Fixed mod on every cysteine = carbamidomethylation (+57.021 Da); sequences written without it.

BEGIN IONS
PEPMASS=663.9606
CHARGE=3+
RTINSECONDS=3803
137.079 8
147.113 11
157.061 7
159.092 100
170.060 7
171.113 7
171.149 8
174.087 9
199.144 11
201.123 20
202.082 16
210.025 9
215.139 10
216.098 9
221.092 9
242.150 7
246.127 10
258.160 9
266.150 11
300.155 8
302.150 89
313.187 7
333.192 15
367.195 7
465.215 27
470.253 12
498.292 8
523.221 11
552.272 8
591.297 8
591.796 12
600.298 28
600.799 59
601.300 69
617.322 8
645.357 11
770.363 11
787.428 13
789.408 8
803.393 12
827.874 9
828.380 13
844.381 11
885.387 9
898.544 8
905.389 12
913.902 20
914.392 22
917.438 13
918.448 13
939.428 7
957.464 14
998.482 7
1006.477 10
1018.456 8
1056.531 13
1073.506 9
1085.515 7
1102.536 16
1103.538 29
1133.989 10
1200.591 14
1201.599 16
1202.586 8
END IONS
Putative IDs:
1. YGDN(deam)NHSQGVNWFHWK | 80%
2. YGDNN(deam)HSQGVNWFHWK | 10%
Protein match: Tenascin (TNC, P24821)
Location: 2158-2173
Organism: Homo sapiens
Observed mass: 1988.860 Da
Peak assignments, assuming the first:
imm. W: 159.092
y9²⁺: 601.300
y4-NH3: 600.298
y15²⁺: 913.902
y9: 1201.599
y2: 333.192
y6 isotope: 918.448
y13²⁺ isotope: 828.380
y6: 917.438
y5: 803.393
y15-NH3²⁺: 905.389
y3: 470.253
y12²⁺: 770.363
y1: 147.113
y13²⁺: 827.874
y14²⁺: 885.387
b2: 221.092
y4: 617.322

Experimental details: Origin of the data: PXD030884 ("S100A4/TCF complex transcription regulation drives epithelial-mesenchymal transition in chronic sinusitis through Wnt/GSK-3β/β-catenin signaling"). The sample analysed here came from Homo sapiens. Sample conditions: material: nasal mucosa tissue; clinical group: chronic rhinosinusitis. Proteolytic enzyme: trypsin. Fragmentation: HCD; instrument: Q Exactive HF.